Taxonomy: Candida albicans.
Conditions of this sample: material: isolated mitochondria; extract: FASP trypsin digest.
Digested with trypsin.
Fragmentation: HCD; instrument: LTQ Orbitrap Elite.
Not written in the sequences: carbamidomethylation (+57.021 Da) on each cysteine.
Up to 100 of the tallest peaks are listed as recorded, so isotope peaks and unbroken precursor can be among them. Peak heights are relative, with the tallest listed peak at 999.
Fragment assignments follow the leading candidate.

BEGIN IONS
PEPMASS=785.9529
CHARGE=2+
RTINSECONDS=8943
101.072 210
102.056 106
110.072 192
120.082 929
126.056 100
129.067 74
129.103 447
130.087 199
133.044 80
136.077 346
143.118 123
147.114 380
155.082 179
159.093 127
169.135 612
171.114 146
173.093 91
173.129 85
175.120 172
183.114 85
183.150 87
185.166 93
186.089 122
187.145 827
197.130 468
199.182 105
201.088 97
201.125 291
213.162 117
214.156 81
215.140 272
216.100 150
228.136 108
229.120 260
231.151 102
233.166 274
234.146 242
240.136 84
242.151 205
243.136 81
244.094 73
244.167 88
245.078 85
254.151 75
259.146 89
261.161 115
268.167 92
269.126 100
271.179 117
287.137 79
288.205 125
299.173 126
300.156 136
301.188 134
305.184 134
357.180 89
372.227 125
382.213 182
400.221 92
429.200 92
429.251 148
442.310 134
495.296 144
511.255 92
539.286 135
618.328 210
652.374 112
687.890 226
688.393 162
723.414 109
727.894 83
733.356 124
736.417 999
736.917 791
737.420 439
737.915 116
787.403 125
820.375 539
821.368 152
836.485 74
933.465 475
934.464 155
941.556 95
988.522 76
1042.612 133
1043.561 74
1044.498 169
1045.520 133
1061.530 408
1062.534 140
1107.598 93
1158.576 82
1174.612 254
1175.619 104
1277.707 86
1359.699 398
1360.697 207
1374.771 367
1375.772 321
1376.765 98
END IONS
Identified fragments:
  736.417 y(14)²⁺
  120.082 imm F
  736.917 y(14)²⁺ 13C
  169.135 a(2)
  197.130 b(2)
  129.103 y(1)-H2O
  737.420 y(14)²⁺ 13C2
  147.114 y(1)
  1374.771 y(13)
  1375.772 y(13) 13C
  234.146 y(2)
  687.890 y(13)²⁺
  101.072 imm Q
  130.087 y(1)-NH3
  688.393 y(13)²⁺ 13C
  539.286 y(5)
  305.184 y(3)
  299.173 internal GIQ
  652.374 y(6)
  1376.765 y(13) 13C2
  268.167 internal PGI
  511.255 internal PGIQD
  357.180 internal IQD
  1277.707 y(12)
Matches:
#1 VPPGIQDLVISFASK - 99%
PTMs: none | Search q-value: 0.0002 | From protein: General negative regulator of transcription subunit 3 (NOT3, Q5AD56) | Residues: 522-536 | Taxon: Candida albicans